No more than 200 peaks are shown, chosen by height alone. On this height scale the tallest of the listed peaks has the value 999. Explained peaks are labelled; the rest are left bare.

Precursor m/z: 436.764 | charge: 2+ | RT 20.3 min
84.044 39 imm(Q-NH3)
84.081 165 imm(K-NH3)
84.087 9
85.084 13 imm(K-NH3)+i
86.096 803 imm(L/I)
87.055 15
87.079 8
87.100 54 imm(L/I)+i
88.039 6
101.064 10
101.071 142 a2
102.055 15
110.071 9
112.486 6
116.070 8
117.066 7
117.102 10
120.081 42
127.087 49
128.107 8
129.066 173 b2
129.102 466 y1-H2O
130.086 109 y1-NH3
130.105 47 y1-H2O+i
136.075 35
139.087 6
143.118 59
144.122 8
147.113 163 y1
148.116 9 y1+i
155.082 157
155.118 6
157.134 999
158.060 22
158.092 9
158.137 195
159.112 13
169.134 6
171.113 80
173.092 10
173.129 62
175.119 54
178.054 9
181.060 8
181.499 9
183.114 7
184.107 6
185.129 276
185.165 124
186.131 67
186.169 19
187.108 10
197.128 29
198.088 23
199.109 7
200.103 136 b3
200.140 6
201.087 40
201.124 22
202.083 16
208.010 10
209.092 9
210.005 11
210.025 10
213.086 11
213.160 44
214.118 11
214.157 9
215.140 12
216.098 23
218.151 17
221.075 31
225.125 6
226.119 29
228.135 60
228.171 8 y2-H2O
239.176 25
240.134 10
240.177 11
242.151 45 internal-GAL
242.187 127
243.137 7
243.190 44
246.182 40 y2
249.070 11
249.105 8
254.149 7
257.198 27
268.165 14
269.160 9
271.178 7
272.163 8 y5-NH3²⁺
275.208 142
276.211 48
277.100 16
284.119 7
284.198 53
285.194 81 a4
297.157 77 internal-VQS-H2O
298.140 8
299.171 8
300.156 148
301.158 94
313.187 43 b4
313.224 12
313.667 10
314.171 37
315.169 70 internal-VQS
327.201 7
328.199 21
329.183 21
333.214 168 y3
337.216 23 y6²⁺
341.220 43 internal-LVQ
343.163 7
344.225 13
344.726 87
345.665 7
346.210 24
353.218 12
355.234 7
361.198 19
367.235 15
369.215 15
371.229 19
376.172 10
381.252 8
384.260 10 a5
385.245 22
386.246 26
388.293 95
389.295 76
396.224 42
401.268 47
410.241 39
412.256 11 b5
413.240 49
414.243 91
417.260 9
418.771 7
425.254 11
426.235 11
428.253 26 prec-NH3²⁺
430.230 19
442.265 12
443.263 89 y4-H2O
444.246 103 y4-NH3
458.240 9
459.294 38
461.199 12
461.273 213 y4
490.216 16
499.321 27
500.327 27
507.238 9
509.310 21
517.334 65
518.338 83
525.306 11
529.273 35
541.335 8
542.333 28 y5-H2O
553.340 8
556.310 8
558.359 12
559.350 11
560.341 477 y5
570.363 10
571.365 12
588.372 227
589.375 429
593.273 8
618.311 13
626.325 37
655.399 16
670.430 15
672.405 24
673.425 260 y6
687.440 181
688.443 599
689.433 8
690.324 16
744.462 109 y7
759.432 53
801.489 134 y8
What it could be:
1) AGALVQSVK | 0.99
Mods: none | Theoretical neutral mass: 871.5127 Da | Bonds covered: 8 of 8 | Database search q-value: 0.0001 | Observed mass: 871.513 Da | Residues the ladder does not order: none
Probable second peptide in the scan: ALVAELKK/2 at m/z 436.28, with b2 185.129, y2 275.208, b3 284.198, b4 355.234, y3 388.293, y4 517.334, y5 588.372, y6 687.440

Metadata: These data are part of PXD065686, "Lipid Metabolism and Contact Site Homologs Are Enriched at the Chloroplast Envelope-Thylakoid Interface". Sample from Lathyrus oleraceus. The sample: material: chloroplast membrane fraction; extract: sucrose gradient membrane fraction, in-gel tryptic digest. Digested with trypsin. Measurements were performed with Orbitrap Eclipse as the instrument.